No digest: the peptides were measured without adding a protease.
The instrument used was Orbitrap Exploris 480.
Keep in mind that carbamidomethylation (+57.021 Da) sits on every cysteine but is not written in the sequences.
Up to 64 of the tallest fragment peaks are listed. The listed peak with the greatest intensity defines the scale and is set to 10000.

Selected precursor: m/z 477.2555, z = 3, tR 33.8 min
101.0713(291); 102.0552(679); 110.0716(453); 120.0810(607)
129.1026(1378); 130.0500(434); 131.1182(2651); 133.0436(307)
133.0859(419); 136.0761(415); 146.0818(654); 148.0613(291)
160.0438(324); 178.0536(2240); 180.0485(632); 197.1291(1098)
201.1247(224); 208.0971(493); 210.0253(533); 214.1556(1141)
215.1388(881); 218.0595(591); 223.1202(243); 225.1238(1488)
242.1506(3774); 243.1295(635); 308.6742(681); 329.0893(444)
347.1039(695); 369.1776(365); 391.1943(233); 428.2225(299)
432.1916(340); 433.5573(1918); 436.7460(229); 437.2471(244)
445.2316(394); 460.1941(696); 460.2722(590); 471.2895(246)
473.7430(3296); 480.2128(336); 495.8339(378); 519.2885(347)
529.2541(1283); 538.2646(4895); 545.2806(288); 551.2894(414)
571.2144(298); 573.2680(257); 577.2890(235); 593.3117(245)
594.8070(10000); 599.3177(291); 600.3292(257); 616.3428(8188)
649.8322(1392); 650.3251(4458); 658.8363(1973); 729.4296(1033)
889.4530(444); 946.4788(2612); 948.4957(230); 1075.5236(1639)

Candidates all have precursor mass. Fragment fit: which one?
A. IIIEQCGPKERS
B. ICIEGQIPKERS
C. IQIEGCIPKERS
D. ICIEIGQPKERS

The answer is IQIEGCIPKERS, option C. Matched ions (b and y): 5 for A, 7 for B, 14 for C and 5 for D.

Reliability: 99%
Peak annotations: 391.1943 -> y3 | 519.2885 -> y4 | 616.3428 -> y5 | 308.6742 -> y5^2 | 729.4296 -> y6 | 889.4530 -> y7 | 445.2316 -> y7^2 | 946.4788 -> y8 | 473.7430 -> y8^2 | 1075.5236 -> y9 | 538.2646 -> y9^2 | 594.8070 -> y10^2 | 658.8363 -> y11^2 | 242.1506 -> b2 | 599.3177 -> y5-NH3 | 529.2541 -> y9-H2O^2 | 649.8322 -> y11-H2O^2 | 650.3251 -> y11-NH3^2 | 225.1238 -> b2-NH3 | 214.1556 -> a2 | 218.0595 -> GC internal | 329.0893 -> EGC-H2O internal | 347.1039 -> EGC internal | 101.0713 -> imm Q | 102.0552 -> imm E | 133.0436 -> imm C(cam)